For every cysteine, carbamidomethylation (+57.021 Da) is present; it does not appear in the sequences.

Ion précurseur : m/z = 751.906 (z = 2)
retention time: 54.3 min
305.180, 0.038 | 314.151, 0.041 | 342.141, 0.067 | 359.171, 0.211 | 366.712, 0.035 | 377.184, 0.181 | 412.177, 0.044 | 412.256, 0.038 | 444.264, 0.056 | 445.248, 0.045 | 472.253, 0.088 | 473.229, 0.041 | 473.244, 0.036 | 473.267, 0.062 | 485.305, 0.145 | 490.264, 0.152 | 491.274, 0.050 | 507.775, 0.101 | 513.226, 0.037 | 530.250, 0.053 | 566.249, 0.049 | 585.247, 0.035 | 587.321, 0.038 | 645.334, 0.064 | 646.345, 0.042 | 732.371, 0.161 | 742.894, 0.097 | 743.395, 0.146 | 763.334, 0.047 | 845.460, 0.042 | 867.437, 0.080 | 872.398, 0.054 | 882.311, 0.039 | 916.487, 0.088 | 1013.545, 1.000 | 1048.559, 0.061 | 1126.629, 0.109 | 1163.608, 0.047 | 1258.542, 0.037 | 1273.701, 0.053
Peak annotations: 485.305 [y4], 645.334 [y5 +C], 732.371 [y6 +S], 845.460 [y7 +L], 916.487 [y8 +A], 1013.545 [y9 +P], 1126.629 [y10 +L], 1273.701 [y11 +F], 377.184 [b3 +QTF], 490.264 [b4 +L], 587.321 [b5 +P], 359.171 [b3-H2O], 472.253 [b4-H2O], 473.244 [b4-NH3], 742.894 [p-H2O 2+], 743.395 [p-NH3 2+]
Assignment: QTFLPALSCPLQK (confident, 99%)
Modifications: only the fixed ones
Formula: C68H111N17O19S
Calculated mass: 1501.7963 Da
Share of listed intensity explained: 69%
Source protein: Exportin-T (XPOT, O43592)
Protein positions: 685-697

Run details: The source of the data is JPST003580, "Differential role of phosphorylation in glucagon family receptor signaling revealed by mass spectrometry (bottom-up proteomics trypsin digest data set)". The sample was taken from Homo sapiens. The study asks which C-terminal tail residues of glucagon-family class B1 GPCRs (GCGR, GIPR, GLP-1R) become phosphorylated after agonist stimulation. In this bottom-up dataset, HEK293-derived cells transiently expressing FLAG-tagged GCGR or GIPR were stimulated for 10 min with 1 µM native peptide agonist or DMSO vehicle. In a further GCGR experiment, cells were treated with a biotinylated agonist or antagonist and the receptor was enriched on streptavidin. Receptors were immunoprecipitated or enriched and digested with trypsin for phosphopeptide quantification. The sample: strain: FreeStyle 293-F; material: cells; treatment: vehicle (DMSO); time: 10 min. The protease here was trypsin.